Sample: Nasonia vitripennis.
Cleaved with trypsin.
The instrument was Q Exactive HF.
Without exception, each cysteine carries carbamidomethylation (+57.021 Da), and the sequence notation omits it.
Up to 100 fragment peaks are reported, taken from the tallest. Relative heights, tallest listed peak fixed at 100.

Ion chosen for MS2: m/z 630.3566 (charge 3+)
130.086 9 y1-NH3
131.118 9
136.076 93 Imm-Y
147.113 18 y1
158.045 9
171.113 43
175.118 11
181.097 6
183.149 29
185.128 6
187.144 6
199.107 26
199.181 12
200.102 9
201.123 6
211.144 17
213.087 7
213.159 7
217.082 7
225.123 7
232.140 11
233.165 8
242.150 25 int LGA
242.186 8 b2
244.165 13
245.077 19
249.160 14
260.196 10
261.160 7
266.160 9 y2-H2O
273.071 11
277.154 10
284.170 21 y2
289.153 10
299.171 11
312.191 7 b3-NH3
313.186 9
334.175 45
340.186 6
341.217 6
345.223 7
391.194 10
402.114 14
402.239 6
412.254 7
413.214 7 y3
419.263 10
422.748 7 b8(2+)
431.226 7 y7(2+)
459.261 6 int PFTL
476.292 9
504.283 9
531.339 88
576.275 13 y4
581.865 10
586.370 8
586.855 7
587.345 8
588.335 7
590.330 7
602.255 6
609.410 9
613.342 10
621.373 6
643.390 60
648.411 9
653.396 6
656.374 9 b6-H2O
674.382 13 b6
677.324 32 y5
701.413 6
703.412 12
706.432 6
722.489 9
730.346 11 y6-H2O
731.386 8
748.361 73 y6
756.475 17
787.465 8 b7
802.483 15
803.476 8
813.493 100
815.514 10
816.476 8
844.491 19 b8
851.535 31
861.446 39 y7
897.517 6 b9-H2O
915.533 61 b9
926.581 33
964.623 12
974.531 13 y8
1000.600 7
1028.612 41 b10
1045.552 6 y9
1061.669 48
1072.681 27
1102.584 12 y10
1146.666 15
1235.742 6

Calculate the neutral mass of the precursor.
The calculation (m/z − 1.00728) × 3 returns 1888.048 Da.

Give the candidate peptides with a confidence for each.
KLSPFTLGALIATYEHK
How sure: firm
Close rivals: none in contention
Looks chimeric with: IGYLGIGQIIGR (2+), giving b2 171.11, y1 175.12, y2 232.14, b3 334.18, y3 345.22, b5 504.28, y5 586.37, y6 643.39, y7 756.48, y8 813.49, y9 926.58, y11 1146.67